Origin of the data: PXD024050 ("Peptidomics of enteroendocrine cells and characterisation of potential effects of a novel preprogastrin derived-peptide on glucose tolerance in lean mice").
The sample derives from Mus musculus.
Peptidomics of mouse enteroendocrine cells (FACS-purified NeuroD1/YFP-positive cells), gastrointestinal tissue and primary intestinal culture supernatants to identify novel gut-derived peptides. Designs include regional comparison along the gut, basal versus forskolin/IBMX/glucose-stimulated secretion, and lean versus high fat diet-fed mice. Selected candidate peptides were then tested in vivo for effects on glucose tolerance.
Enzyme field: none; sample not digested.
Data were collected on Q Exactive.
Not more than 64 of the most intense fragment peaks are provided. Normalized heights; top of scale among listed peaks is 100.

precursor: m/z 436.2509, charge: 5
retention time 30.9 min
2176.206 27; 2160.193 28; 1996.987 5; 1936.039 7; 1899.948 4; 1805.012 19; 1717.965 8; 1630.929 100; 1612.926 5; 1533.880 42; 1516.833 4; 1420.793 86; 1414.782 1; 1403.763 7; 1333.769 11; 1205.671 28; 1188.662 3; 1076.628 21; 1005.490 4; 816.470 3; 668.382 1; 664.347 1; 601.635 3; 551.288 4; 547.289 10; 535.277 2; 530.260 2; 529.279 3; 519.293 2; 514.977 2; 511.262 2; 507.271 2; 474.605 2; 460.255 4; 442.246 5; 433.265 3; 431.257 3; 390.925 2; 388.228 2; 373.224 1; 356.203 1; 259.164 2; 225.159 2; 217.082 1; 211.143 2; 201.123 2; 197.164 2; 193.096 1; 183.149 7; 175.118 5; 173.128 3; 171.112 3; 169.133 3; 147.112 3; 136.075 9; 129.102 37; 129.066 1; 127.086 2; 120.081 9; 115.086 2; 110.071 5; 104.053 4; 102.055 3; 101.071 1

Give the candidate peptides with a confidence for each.
#1 KIMSSPLSKELRQKYNVR, probability 99%

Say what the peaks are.
y13 (1630.93), y11 (1420.79), y12 (1533.88), y9 (1205.67), y8 (1076.63), y15 (1805.01), y10 (1333.77), b5 (547.29), Imm-Y (136.08), y14 (1717.97), y16 (1936.04), y11-NH3 (1403.76), internal PL-CO (183.15), b4-H2O (442.25), y13-H2O (1612.93), y1 (175.12), Imm-M (104.05), y12-NH3 (1516.83), b4 (460.26), y4 (551.29), internal LS-CO (173.13), Imm-E (102.06), y9-NH3 (1188.66), b5-H2O (529.28), b5-NH3 (530.26), y3 (388.23), internal LS (201.12), a5 (519.29), internal PL (211.14), b2-NH3 (225.16), b3 (373.22), b3-NH3 (356.20), Imm-Q (101.07), b17^3 (668.38)

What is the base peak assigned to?
The ion y13 accounts for m/z 1630.929: the last 13 residues (PLSKELRQKYNVR), charge 1+.